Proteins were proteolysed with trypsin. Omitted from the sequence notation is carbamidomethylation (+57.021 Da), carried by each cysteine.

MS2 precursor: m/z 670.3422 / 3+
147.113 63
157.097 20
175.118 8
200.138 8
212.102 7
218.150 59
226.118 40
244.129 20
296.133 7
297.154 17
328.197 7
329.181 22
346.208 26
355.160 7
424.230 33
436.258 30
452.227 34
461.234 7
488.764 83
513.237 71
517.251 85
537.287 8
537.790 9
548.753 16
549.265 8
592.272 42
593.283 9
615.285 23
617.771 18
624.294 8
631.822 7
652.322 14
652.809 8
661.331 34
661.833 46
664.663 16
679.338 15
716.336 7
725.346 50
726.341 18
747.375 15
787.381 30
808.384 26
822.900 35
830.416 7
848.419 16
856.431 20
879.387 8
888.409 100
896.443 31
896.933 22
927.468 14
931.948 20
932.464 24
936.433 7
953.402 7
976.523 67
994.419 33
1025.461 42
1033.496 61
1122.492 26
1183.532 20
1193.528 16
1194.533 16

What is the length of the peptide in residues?
18 residues in total.

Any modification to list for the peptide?
No, none.

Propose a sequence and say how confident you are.
  FRGKEETKPQEAGDAFAK (0.99)

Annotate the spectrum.
y1+ = 147.113, y2-H2O+ = 200.138, y2+ = 218.150, int PQ = 226.118, int PQE = 355.160, y4+ = 436.258, b8++ = 488.764, y10++ = 517.251, b9++ = 537.287, b9++ 13C = 537.790, y12++ = 631.822, y7-H2O+ = 661.331, precursor-NH3+++ = 664.663, y7+ = 679.338, b6+ = 747.375, b14++ = 787.381, y8+ = 808.384, b15++ = 822.900, b7-H2O+ = 830.416, b7+ = 848.419, b16++ = 896.443, b17++ = 931.948, y9+ = 936.433, b8+ = 976.523, y10+ = 1033.496

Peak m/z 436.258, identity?
Ion y4+ is the peak at m/z 436.258: the last 4 residues (AFAK), charge 1+.

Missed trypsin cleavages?
2, after R2 and K4.

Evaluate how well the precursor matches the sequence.
The deviation from the calculated m/z of 670.3411 is +1.7 ppm.

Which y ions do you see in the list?
y1, y2, y4, y7, y8, y9, y10 and y12.